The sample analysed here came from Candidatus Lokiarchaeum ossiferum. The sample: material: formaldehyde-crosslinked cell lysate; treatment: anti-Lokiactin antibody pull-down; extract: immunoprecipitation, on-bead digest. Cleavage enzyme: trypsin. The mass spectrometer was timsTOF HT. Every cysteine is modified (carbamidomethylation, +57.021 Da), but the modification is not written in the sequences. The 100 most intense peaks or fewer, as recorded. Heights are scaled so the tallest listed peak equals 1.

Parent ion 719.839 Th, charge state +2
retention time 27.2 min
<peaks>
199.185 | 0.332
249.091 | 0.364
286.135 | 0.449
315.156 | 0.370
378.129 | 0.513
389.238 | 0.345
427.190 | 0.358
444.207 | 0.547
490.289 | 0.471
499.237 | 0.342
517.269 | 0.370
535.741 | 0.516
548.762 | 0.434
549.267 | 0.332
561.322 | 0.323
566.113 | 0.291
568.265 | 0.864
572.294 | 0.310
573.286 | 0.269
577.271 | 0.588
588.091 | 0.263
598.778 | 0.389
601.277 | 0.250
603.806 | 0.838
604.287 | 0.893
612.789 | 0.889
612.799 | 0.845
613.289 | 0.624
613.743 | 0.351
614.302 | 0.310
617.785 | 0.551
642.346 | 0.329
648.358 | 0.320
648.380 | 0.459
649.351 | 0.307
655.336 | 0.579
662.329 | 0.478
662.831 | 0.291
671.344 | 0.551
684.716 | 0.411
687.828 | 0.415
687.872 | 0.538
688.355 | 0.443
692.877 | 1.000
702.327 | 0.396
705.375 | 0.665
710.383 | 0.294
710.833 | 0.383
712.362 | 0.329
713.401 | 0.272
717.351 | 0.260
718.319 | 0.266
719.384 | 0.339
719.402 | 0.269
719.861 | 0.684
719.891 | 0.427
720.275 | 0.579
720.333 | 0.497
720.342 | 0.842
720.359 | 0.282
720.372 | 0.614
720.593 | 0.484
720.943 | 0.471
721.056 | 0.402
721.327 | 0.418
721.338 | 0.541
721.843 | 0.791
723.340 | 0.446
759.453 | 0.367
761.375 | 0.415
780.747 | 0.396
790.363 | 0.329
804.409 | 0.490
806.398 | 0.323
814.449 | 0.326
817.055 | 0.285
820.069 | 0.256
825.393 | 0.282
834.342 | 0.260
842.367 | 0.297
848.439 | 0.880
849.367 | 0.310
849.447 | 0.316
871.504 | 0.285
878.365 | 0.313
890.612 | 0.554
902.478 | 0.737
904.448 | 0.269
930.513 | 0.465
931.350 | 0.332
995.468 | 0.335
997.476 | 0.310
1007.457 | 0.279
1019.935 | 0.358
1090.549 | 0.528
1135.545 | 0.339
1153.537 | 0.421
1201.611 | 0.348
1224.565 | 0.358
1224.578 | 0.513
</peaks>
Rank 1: DVAGTM[Oxidation]EASATELK (very strong)
Bonds covered: 10 of 13
Taxon: Candidatus Lokiarchaeum
Observed mass: 1437.663 Da
Residues the ladder does not order: E7-A8, E12-K14
Ions assigned: 286.135 [b3], 378.129 [TM[Oxidation]E internal], 389.238 [y3], 444.207 [b5], 490.289 [y4], 548.762 [y10^2], 549.267 [y10^2 isotope], 561.322 [y5], 568.265 [y11-18^2], 577.271 [y11^2], 604.287 [y12-17^2], 612.789 [y12^2], 613.289 [y12^2 isotope], 648.358 [y6], 662.329 [y13^2], 662.831 [y13^2 isotope], 710.833 [parent-18^2], 848.439 [y8], 849.447 [y8 isotope], 878.365 [b9], 995.468 [y9], 1135.545 [y11-18], 1153.537 [y11], 1224.578 [y12]